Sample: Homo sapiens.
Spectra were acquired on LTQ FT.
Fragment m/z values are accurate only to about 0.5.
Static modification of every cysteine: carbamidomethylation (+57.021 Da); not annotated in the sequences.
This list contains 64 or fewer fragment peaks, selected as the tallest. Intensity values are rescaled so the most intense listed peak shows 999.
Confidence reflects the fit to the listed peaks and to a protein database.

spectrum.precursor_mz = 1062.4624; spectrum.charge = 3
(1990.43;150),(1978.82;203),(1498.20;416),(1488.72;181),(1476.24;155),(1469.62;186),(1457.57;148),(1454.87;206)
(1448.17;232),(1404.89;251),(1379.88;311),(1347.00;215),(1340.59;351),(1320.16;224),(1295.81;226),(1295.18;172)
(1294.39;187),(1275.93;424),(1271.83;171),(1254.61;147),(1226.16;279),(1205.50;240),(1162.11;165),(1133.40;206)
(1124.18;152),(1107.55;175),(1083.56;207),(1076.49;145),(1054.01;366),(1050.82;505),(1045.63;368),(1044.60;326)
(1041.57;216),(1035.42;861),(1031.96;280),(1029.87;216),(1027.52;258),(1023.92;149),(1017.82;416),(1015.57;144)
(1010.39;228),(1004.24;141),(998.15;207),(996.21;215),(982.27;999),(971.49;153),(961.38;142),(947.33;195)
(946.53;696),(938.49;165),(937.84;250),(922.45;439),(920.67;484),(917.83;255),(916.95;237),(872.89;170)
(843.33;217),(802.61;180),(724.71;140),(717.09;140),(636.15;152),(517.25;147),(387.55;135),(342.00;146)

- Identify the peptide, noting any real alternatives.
  M[Oxidation]TEEEVEM[Oxidation]LVAGHEDSNGCINYEELVR [confident]

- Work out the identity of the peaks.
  [(636.15, "b5"), (917.83, "y15^2"), (922.45, "y7"), (946.53, "y16^2"), (982.27, "y17^2"), (996.21, "b18^2"), (1031.96, "y18^2"), (1035.42, "y8"), (1205.50, "b10-18"), (1226.16, "y21^2"), (1275.93, "y22^2"), (1294.39, "b11"), (1340.59, "y23^2"), (1404.89, "y24^2"), (1469.62, "y25^2"), (1488.72, "b13")]

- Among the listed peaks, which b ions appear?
  b5, b11, b13 and b18.

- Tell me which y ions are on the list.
  y7, y8, y15, y16, y17, y18, y21, y22, y23, y24 and y25.

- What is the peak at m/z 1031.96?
  The peak at m/z 1031.96 belongs to y18^2, i.e. the last 18 residues (VAGHEDSNGCINYEELVR), charge 2+.

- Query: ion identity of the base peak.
  It is y17^2 at m/z 982.27: the last 17 residues (AGHEDSNGCINYEELVR), charge 2+.